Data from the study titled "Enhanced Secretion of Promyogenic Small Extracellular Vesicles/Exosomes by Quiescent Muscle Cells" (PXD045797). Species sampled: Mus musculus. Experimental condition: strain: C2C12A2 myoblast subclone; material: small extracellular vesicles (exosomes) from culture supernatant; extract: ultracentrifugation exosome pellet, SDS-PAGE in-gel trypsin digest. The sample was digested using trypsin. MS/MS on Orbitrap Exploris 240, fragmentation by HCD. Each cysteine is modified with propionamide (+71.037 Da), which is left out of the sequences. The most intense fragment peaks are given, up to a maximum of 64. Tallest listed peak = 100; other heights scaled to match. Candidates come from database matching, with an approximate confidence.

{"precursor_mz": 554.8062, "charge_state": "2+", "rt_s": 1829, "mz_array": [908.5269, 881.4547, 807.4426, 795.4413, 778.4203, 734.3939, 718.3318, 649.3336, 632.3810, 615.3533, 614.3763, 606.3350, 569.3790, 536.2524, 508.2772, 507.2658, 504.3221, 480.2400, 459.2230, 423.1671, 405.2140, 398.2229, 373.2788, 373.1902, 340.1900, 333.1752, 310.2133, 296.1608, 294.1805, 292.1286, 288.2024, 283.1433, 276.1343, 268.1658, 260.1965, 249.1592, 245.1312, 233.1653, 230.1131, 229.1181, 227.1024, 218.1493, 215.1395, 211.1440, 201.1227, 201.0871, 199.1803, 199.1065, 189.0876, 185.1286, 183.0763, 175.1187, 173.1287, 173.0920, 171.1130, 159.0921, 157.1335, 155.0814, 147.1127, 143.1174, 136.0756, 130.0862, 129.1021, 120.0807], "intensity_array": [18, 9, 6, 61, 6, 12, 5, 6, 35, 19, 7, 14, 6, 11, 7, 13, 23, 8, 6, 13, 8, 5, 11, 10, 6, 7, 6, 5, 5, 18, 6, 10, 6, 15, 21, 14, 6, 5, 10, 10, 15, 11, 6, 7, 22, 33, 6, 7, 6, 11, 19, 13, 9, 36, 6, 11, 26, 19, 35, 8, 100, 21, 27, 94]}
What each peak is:
147.1127 → y1
260.1965 → y2
373.2788 → y3
504.3221 → y4
632.3810 → y5
795.4413 → y6
398.2229 → y6^2
908.5269 → y7
201.0871 → b2
129.1021 → y1-H2O
130.0862 → y1-NH3
615.3533 → y5-NH3
778.4203 → y6-NH3
183.0763 → b2-H2O
296.1608 → b3-H2O
459.2230 → b4-H2O
173.0920 → a2
157.1335 → internal AL-CO
185.1286 → internal AL
245.1312 → internal ML
292.1286 → internal YQ
373.1902 → internal QML
405.2140 → internal LYQ
423.1671 → internal YQM
536.2524 → internal LYQM
136.0756 → imm Y
Possible peptides:
* EALYQMLLK, very strong, 99%
PTMs: none; Formula: C51H85N11O14S; Monoisotopic mass: 1107.5998 Da; Share of listed intensity explained: 57%; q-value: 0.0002; From protein: Tumor necrosis factor receptor superfamily member 10B (Tnfrsf10b, Q9QZM4); Taxon: Mus musculus; Precursor neutral mass: 1107.598 Da; Order taken from the database: E1-A2